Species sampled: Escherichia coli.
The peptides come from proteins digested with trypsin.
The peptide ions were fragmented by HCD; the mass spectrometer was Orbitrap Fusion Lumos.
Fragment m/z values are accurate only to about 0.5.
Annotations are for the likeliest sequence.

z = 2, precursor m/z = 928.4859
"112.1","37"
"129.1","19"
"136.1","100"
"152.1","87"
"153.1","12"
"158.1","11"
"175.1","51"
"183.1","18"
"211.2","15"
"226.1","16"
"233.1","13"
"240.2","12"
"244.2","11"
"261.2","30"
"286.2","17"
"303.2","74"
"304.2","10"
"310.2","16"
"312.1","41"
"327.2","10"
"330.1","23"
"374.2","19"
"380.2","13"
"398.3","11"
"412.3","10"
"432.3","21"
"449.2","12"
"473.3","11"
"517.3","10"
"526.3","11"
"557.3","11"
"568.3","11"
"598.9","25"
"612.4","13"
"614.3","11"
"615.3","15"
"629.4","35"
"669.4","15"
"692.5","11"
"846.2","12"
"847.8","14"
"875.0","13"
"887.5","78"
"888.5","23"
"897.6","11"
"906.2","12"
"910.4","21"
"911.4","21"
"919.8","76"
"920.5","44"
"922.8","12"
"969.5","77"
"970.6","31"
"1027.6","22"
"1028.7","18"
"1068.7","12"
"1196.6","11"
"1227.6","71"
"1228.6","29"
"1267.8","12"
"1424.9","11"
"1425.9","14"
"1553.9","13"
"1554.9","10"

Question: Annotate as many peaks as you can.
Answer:
  175.1 y1+ +R
  303.2 y2+ +Q
  432.3 y3+ +E
  887.5 y7+
  1227.6 y10+ +PQD
  614.3 y10++
  692.5 y11++ +R
  261.2 b2+ +YP
  374.2 b3+ +I
  473.3 b4+ +V
  629.4 b5+ +R
  969.5 b8+ +PQD
  1068.7 b9+ +V
  1196.6 b10+ +Q
  598.9 b10++
  1424.9 b12+ +VE
  1553.9 b13+ +E
  158.1 y1-NH3+
  286.2 y2-NH3+
  612.4 b5-NH3+
  233.1 a2+
  919.8 parent-H2O++
  888.5 y7+ 13C
  970.6 b8+ 13C
  1228.6 y10+ 13C
  1554.9 b13+ 13C

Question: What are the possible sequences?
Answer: YPIVRPQDVQVEEQR
Match probability: 0.99